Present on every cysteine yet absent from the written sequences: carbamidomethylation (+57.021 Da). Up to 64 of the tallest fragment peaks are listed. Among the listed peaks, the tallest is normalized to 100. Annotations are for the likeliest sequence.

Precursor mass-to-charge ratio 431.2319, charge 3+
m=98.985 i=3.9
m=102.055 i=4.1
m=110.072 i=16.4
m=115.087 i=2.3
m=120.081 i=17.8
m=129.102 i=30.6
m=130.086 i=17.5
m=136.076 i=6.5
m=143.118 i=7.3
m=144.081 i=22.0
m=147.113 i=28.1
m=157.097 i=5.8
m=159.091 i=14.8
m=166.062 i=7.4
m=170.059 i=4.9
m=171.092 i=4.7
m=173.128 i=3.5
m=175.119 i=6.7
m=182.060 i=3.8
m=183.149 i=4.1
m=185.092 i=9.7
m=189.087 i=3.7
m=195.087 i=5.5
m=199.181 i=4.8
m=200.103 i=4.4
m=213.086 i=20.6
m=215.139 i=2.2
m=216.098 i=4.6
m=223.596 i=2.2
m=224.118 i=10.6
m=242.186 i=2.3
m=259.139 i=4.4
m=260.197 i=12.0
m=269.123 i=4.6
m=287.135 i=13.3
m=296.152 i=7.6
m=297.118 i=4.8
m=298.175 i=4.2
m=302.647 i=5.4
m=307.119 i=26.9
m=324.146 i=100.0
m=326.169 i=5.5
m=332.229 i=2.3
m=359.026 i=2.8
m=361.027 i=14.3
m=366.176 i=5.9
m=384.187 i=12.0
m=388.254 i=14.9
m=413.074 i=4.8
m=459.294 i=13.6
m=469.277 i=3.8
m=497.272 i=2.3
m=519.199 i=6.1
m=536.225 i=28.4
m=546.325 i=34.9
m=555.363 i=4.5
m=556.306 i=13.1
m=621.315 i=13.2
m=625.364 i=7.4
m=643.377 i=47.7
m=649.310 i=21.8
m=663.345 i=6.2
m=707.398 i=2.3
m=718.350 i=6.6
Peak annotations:
147.113	y1 +K
260.197	y2 +I
388.254	y4 +GA
459.294	y5 +A
546.325	y6 +S
643.377	y7 +P
324.146	b2 +WH
536.225	b4 +PD
649.310	b5 +I
129.102	y1-H2O
130.086	y1-NH3
242.186	y2-H2O
625.364	y7-H2O
296.152	a2
621.315	a5
157.097	int(PS-CO)
185.092	int(PS)
200.103	int(AGA)
213.086	int(PD)
216.098	int(SAG)
287.135	int(SAGA)
298.175	int(IPS)
326.169	int(PDI)
384.187	int(PSAGA)
497.272	int(PSAGAI)
110.072	imm. H
159.091	imm. W
Top hit: WHPDIPSAGAIK
Assignment confidence: 0.99
Could also be: nothing close
Modifications: none
Molecular formula: C60H90N16O16
Calculated monoisotopic mass: 1290.6721 Da
Precursor mass error: +1.4 ppm
Bonds covered: 8 of 11
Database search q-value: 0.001
Precursor neutral mass: 1290.674 Da

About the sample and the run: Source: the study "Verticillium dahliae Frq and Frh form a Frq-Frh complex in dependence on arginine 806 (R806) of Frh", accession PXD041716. The biological material was derived from Verticillium dahliae JR2. Conditions of this sample: strain: JR2; material: mycelium; medium: simulated xylem medium; time: 2 days; extract: GFP pull-down eluate. For digestion, trypsin was used. The measurements were made on Q Exactive HF. Fragments with a clear isotope pattern were recalculated as singly charged ions.